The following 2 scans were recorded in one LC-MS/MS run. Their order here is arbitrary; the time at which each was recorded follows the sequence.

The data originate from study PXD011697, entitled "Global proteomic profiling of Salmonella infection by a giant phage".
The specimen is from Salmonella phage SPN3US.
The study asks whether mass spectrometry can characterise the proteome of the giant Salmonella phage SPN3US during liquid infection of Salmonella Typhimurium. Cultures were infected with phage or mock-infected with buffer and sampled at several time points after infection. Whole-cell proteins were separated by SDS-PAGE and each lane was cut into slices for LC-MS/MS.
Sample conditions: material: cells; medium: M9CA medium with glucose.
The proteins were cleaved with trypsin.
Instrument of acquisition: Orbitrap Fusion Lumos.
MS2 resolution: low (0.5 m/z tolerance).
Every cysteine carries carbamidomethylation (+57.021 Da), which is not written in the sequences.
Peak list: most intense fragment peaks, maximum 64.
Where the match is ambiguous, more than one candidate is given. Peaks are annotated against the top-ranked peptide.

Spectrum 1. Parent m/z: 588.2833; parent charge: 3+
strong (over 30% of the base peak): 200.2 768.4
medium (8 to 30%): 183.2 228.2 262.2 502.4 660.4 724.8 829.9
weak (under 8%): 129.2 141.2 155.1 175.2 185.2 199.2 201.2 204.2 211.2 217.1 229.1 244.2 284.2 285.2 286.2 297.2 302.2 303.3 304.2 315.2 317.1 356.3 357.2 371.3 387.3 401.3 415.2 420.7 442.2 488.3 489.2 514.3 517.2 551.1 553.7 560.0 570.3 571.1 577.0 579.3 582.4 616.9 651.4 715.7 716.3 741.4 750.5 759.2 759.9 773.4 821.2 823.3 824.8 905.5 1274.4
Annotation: [(175.2, "y1 +R"), (262.2, "y2 +S"), (488.3, "y4 +PE"), (741.4, "y6 +PR"), (371.3, "y6²⁺"), (502.4, "y8²⁺ +YV"), (560.0, "y9²⁺ +D"), (616.9, "y10²⁺ +N"), (660.4, "y11²⁺ +S"), (724.8, "y12²⁺ +E"), (768.4, "y13²⁺ +S"), (824.8, "y14²⁺ +L"), (228.2, "b2 +NL"), (315.2, "b3 +S"), (244.2, "y2-H2O"), (651.4, "y11-H2O²⁺"), (211.2, "b2-NH3"), (297.2, "b3-H2O"), (200.2, "a2")]
Shortlist:
#1 NLSESNDYVPRPESR - very strong
RT (min): 42.5

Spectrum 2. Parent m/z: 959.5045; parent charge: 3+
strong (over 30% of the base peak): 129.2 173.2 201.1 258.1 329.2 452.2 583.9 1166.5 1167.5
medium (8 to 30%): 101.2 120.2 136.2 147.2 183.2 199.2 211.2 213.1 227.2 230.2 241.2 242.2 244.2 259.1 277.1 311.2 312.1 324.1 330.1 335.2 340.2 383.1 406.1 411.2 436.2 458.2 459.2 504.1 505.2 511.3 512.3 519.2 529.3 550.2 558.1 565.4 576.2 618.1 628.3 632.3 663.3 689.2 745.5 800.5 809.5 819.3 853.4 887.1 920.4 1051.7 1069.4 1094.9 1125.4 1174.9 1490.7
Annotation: [(147.2, "y1 +K"), (335.2, "y3 +ST"), (436.2, "y4 +T"), (550.2, "y5 +N"), (663.3, "y6 +L"), (853.4, "y7 +W[+3.9949]"), (1069.4, "y9 +SE"), (1166.5, "y10 +P"), (583.9, "y10²⁺"), (745.5, "y13²⁺ +PIL"), (809.5, "y14²⁺ +K"), (1051.7, "y18²⁺"), (1125.4, "y19²⁺ +M[+15.9949]"), (1174.9, "y20²⁺ +V"), (201.1, "b2 +SL"), (329.2, "b3 +Q"), (458.2, "b4 +E"), (529.3, "b5 +A"), (628.3, "b6 +V"), (129.2, "y1-H2O"), (230.2, "y2-H2O"), (800.5, "y14-H2O²⁺"), (311.2, "b3-H2O"), (312.1, "b3-NH3"), (511.3, "b5-H2O"), (512.3, "b5-NH3"), (173.2, "a2"), (1167.5, "y10 isotope")]
Shortlist:
#1 SLQEAVM[+15.9949]EEIIKPILPSEW[+3.9949]LNTSTK - strong
RT (min): 96.6